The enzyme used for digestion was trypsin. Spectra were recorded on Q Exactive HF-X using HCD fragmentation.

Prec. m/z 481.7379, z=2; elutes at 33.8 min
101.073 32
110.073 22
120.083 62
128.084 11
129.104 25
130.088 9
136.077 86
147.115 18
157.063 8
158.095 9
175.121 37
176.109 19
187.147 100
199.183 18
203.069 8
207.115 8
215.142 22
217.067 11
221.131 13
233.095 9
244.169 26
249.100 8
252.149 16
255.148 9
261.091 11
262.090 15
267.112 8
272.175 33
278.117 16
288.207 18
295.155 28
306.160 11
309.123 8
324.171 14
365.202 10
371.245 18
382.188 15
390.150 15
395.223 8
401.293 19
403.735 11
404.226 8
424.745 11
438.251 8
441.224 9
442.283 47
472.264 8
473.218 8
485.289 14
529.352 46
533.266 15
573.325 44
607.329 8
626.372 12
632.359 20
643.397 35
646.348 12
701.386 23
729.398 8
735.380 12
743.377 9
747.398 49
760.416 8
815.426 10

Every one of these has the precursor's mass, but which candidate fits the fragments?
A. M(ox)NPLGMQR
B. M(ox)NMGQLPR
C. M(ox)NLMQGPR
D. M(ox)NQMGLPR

Answer: D, M(ox)NQMGLPR.

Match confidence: 0.99
Annotation: 101.073: imm Q; 158.095: y1-NH3; 175.121: y1; 255.148: y2-NH3; 262.090: b2; 272.175: y2; 390.150: b3; 442.283: y4; 573.325: y5; 701.386: y6; 815.426: y7